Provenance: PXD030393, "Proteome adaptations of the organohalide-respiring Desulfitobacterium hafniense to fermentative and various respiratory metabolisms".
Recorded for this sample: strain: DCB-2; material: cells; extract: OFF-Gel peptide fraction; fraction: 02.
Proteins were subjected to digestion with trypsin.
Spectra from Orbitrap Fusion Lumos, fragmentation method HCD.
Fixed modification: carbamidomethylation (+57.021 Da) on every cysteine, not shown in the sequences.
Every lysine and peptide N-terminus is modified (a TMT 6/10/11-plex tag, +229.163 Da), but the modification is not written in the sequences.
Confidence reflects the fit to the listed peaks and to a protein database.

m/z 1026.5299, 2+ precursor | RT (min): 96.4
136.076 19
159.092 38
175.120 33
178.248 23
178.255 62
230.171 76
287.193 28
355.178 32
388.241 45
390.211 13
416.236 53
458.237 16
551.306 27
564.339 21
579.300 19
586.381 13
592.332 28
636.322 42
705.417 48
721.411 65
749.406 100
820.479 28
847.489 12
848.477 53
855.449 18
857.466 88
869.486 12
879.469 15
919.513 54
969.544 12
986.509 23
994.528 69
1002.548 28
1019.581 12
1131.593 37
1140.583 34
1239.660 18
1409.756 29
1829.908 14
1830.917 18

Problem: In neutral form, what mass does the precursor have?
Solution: Evaluating 2 × (m/z − 1.00728) gives 2051.045 Da.

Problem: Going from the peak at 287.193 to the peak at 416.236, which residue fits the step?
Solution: A residue mass of 129.043, that of glutamate (E), matches the observed gap of 129.043.

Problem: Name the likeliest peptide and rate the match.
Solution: GEYGLVAM(ox)EPAWITNR
ID confidence: high

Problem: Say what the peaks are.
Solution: 175.120 y1 | 390.211 y3 | 857.466 y7 | 986.509 y8 | 287.193 b1 | 416.236 b2 | 579.300 b3 | 636.322 b4 | 749.406 b5 | 848.477 b6 | 919.513 b7 | 1140.583 y10-CH4SO | 1239.660 y11-CH4SO | 1409.756 y13-CH4SO | 1002.548 b8-CH4SO | 1131.593 b9-CH4SO | 388.241 a2 | 551.306 a3 | 721.411 a5 | 820.479 a6 | 994.528 p-CH4SO^2 | 355.178 int PAW | 136.076 Y immonium | 159.092 W immonium | 230.171 tag ion

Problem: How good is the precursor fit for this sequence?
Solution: From the calculated m/z, 1026.5247, an error of +5.0 ppm follows.

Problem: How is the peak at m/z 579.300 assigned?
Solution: The peak at m/z 579.300 is assigned to b3, which represents the first 3 residues (GEY), charge 1+.

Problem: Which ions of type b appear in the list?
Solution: b1, b2, b3, b4, b5, b6 and b7.

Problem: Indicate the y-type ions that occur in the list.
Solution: y1, y3, y7 and y8.